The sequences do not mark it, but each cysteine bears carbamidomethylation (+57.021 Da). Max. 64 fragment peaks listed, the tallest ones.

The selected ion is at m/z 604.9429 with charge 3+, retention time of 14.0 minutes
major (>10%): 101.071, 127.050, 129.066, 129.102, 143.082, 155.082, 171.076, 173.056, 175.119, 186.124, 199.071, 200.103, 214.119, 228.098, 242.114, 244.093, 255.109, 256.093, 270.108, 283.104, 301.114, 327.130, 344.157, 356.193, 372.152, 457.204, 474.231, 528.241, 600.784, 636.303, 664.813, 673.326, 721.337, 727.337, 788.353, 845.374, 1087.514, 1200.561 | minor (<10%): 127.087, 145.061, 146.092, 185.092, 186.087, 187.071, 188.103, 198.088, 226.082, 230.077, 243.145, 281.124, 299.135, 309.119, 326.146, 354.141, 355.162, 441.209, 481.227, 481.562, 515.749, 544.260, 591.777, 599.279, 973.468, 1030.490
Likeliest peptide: GDAGAP[Oxidation]GAP[Oxidation]GGKGDAGAP[Oxidation]GER
Conf.: 75%
Other candidates: none
Ions assigned: AG-CO internal at 101.071, AG internal at 129.066, P[Oxidation]G-CO internal at 143.082, a2 at 145.061, P[Oxidation]G internal at 171.076, b2 at 173.056, y1 at 175.119, AP[Oxidation] internal at 185.092, GK internal at 186.124, DA internal at 187.071, AGA internal at 200.103, b3-H2O at 226.082, P[Oxidation]GG internal at 228.098, GAP[Oxidation] internal at 242.114, GGK internal at 243.145, b3 at 244.093, b4-H2O at 283.104, GAP[Oxidation]G internal at 299.135, b4 at 301.114, y3-NH3 at 344.157, b5-H2O at 354.141, P[Oxidation]GAP[Oxidation] internal at 355.162, P[Oxidation]GGK internal at 356.193, b5 at 372.152, y4-NH3 at 457.204, y4 at 474.231, y11++ at 515.749, y5-NH3 at 528.241, y12++ at 544.260, y13-H2O++ at 591.777, y13++ at 600.784, y14++ at 636.303, y15++ at 664.813, y7 at 673.326, y16++ at 721.337, y8 at 788.353, y9 at 845.374, y10 at 973.468, y11 at 1030.490, y12 at 1087.514, y13 at 1200.561

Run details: Species of origin: Homo sapiens. Conditions of this sample: material: Achilles tendon; extract: fascicle (laser capture). Protease: trypsin. The mass spectrometer used for acquisition was Q Exactive.